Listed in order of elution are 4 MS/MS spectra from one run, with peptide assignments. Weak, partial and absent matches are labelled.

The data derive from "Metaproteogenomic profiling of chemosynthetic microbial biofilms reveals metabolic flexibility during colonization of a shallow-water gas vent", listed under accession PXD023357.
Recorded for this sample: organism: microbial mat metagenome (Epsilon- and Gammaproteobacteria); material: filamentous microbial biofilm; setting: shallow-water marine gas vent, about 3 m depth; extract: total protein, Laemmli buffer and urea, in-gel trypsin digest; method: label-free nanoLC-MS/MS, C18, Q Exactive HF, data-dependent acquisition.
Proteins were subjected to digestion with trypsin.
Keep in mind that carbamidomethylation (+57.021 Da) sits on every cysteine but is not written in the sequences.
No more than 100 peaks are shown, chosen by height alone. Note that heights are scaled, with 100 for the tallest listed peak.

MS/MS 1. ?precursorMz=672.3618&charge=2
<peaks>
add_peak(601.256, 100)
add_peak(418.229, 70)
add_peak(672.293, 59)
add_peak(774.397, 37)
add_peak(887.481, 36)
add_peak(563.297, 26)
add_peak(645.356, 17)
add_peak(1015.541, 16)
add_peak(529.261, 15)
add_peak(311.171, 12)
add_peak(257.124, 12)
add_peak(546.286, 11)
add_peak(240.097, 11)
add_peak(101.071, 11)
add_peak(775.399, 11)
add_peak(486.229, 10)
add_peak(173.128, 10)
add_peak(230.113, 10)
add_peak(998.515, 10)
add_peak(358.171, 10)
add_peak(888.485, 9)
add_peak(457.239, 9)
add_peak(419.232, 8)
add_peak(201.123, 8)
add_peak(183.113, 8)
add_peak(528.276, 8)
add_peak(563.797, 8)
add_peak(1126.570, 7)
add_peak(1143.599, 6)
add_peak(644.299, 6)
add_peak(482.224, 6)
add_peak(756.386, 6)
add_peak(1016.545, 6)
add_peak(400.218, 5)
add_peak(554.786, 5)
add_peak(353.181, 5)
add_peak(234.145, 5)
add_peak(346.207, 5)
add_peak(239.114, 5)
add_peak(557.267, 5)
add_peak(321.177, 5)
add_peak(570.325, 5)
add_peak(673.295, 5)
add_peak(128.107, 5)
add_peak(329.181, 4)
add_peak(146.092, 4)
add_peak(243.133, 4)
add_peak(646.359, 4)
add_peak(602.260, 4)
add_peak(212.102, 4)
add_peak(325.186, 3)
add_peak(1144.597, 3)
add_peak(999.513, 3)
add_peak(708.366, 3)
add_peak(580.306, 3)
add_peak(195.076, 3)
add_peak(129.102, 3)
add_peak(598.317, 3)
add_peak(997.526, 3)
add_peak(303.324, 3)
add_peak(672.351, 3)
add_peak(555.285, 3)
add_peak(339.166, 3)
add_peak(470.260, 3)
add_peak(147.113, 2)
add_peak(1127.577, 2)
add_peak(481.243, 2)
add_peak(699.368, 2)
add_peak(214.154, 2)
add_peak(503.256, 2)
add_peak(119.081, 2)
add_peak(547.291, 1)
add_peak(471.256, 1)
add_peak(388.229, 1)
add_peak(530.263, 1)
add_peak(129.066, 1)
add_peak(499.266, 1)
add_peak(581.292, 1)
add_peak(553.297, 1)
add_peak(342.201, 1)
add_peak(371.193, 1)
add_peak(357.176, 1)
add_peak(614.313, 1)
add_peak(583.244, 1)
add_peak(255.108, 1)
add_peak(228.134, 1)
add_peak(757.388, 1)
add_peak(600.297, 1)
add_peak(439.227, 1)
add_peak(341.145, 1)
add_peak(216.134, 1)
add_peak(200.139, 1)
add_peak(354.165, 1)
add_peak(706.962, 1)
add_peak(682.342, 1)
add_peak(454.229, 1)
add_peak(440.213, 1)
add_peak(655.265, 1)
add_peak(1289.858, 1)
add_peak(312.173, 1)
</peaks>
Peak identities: a2 200.139, int(TAG-H2O) 212.102, b2 228.134, int(TAG) 230.113, b3-H2O 311.171, b3-H2O isotope 312.173, b3 329.181, int(IEV) 342.201, int(AGIE) 371.193, b4 400.218, b5-H2O 439.227, b5-NH3 440.213, b5 457.239, y9-H2O^2+ 499.266, y4-H2O 528.276, y4-NH3 529.261, y4-NH3 isotope 530.263, y4 546.286, y4 isotope 547.291, b6-NH3 553.297, b6 570.325, y5 645.356, y5 isotope 646.359, b7-NH3 682.342, b7 699.368, y6-H2O 756.386, y6-H2O isotope 757.388, y6 774.397, y6 isotope 775.399, y7 887.481, y7 isotope 888.485, y9-H2O 997.526, y9-NH3 998.515, y9-NH3 isotope 999.513, y9 1015.541, y9 isotope 1016.545
Possible identities:
1. NLTAGIEVEQ[+0.9840]LR - 0.75

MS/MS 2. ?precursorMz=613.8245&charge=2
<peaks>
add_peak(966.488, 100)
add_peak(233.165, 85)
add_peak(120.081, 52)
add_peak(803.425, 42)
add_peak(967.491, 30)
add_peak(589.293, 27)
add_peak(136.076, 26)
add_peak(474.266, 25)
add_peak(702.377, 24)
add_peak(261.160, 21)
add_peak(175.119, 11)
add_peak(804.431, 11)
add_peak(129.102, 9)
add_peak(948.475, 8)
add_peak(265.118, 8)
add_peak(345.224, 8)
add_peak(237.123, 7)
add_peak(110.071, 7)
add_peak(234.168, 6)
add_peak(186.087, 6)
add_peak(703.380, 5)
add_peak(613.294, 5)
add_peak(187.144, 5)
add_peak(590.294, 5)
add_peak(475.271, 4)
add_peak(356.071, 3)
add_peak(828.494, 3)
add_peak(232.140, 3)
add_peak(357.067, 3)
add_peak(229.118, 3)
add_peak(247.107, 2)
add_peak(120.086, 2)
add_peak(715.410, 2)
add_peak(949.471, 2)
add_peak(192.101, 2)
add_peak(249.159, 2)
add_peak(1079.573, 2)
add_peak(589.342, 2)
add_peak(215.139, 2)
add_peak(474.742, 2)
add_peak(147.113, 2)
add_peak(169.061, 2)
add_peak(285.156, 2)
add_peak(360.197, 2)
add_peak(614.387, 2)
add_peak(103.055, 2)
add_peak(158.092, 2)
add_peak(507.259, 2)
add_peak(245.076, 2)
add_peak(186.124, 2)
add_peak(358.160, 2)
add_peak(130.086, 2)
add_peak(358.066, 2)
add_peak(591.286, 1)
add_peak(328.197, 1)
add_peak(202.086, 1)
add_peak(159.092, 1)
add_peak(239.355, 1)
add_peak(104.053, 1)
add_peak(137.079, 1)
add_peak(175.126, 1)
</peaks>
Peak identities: none made
Possible identities: no reliable match

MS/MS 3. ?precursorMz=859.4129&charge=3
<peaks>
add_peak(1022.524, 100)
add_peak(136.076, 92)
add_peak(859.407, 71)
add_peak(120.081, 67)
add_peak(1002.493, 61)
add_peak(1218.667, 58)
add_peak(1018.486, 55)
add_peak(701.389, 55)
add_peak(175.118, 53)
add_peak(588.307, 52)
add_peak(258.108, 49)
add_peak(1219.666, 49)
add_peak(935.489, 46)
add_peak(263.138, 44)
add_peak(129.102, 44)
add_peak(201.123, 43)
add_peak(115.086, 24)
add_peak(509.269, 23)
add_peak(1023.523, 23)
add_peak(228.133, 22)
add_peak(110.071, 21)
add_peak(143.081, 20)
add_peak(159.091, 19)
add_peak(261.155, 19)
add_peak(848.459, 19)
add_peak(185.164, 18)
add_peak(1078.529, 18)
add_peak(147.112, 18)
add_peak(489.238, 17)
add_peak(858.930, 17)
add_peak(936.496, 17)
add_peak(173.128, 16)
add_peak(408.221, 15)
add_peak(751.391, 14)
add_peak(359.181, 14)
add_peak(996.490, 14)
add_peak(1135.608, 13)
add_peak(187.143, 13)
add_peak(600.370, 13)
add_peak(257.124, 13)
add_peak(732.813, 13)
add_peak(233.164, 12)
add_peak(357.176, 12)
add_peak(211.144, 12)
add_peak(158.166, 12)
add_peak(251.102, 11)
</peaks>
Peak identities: imm H 110.071, a2 115.086, imm F 120.081, y1-H2O 129.102, imm Y 136.076, b2 143.081, y1 147.112, imm W 159.091, b3 258.108, y2 261.155, y3 408.221, y4 509.269, y6 751.391, y17^2+ 996.490, y11 1218.667, y11 isotope 1219.666
Possible identities:
1. AADYYYTGWHEPGSILEITFNK via the M+1 peak - 0.90
Matched intensity: 38%
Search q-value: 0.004

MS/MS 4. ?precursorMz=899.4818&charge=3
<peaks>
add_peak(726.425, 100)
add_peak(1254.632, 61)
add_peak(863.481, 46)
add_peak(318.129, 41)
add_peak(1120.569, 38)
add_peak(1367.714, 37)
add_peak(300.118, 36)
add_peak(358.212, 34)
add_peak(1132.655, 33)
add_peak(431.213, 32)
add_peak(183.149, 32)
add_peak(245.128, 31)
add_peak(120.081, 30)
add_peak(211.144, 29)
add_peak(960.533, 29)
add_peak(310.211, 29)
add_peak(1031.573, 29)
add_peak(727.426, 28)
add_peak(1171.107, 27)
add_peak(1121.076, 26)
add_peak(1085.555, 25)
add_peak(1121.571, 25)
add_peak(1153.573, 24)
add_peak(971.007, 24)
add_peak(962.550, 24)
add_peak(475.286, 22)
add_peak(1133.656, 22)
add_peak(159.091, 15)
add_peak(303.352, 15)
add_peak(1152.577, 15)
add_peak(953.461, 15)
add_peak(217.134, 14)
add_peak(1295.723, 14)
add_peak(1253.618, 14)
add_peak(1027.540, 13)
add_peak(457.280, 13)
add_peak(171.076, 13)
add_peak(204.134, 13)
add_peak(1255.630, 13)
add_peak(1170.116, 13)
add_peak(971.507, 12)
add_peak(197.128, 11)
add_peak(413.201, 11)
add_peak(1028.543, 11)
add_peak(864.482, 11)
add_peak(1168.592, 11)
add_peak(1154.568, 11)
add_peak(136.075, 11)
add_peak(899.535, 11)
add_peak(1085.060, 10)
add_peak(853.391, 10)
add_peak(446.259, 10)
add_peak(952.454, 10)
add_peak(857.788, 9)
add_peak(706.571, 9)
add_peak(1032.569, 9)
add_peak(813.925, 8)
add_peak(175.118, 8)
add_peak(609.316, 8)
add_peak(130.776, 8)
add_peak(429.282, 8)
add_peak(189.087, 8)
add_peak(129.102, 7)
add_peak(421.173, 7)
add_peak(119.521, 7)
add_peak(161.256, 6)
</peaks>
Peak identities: none made
Possible identities: no confident match